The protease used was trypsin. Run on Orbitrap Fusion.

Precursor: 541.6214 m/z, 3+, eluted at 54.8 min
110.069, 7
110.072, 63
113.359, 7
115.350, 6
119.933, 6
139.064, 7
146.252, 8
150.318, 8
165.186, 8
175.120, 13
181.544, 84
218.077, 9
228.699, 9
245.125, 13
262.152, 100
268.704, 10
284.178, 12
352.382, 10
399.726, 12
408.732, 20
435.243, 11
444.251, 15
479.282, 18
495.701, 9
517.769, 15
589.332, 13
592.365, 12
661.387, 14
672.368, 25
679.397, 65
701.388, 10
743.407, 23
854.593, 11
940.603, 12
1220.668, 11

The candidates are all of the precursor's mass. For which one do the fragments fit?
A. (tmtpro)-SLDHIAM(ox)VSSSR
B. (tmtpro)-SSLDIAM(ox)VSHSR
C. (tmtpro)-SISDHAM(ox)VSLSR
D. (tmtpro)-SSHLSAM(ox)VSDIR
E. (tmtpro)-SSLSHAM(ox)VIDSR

Candidate E, (tmtpro)-SSLSHAM(ox)VIDSR.

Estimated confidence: very high
Peak annotations: 175.12 is y1 | 262.15 is y2 | 589.33 is y5 | 479.28 is b2 | 592.37 is b3 | 679.40 is b4 | 408.73 is b5++ | 444.25 is b6++ | 517.77 is b7++ | 245.13 is y2-NH3 | 672.37 is y6-CH4SO | 743.41 is y7-CH4SO | 661.39 is b4-H2O | 399.73 is b5-H2O++ | 435.24 is b6-H2O++ | 110.07 is H immonium